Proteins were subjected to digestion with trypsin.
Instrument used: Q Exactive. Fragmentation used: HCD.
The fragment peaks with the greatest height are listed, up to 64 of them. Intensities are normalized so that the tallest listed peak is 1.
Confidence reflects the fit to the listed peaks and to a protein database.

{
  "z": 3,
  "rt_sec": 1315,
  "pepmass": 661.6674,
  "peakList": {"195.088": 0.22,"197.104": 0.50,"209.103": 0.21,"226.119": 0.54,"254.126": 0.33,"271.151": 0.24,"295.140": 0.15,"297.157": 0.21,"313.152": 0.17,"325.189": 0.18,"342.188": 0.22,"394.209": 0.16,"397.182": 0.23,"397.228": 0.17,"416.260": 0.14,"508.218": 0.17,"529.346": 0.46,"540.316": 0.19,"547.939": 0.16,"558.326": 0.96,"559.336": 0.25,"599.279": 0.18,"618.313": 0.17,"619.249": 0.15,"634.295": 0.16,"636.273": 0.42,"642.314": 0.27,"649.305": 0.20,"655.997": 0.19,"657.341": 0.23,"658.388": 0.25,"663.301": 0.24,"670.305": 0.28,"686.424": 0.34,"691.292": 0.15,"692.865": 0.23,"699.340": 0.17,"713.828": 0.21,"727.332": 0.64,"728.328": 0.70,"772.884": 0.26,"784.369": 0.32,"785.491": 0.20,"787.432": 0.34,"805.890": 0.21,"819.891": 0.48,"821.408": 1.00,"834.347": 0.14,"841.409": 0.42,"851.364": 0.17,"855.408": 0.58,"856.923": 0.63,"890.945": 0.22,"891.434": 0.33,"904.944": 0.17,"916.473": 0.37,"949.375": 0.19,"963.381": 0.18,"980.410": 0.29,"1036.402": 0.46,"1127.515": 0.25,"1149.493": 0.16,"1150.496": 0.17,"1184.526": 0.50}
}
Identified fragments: 416.260 -> y(4), 529.346 -> y(5), 658.388 -> y(6), 787.432 -> y(7), 916.473 -> y(8), 657.341 -> y(12)²⁺, 692.865 -> y(13)²⁺, 772.884 -> y(14)²⁺, 821.408 -> y(15)²⁺, 547.939 -> y(15)³⁺, 856.923 -> y(16)²⁺, 271.151 -> b(2), 342.188 -> b(3), 599.279 -> b(5), 670.305 -> b(6), 727.332 -> b(7), 663.301 -> b(12)²⁺, 784.369 -> b(14)²⁺, 819.891 -> b(15)²⁺, 855.408 -> b(16)²⁺, 904.944 -> b(17)²⁺, 254.126 -> b(2)-NH3, 642.314 -> a(6), 699.340 -> a(7), 655.997 -> precursor-NH3³⁺, 226.119 -> internal-AGP, 313.152 -> internal-AGPS
Peptide call: (cam)-GRAPC(cam)AGPSREEELAAVR
Match confidence: fair, 70%
Lower-ranked matches: something else, speculative, 30%